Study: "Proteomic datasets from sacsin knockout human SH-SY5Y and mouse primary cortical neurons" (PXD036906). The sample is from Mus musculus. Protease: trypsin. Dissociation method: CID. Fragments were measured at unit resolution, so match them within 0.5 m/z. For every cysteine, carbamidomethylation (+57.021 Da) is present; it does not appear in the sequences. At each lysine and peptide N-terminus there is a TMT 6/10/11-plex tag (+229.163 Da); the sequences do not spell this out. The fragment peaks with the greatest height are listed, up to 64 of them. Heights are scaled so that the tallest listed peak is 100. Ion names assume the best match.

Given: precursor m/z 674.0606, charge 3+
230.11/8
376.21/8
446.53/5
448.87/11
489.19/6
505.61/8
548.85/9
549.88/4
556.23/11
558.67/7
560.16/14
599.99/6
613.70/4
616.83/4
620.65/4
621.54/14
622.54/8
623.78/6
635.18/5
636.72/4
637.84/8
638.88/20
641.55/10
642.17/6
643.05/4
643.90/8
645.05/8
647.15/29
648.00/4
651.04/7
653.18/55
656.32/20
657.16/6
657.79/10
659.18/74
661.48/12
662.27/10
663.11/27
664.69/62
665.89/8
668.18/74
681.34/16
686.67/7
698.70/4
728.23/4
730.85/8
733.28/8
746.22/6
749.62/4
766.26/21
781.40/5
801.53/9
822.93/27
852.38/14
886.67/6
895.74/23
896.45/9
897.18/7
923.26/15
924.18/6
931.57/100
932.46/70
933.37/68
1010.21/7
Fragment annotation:
mz,ion
376.21,y1
896.45,y3
637.84,y6^2
681.34,y7^2
730.85,y8^2
766.26,y9^2
852.38,y11^2
489.19,b3
560.16,b4
659.18,b5
822.93,b11^2
448.87,y3^2 or y7-H2O^3
668.18,precursor-H2O^3
Leading candidate: STAAVSYTNYKK
Chance of being right: 99%
Mods: only the fixed ones; Error: -0.5 ppm; Share of listed intensity explained: 28%; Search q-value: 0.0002; Source protein: Disks large-associated protein 2 (Dlgap2, Q8BJ42); Residues: 604-615; Protein's organism: Mus musculus; Measured neutral mass: 2019.160 Da; Order taken from the database: T2-A3, Y7-N9, Y10-K11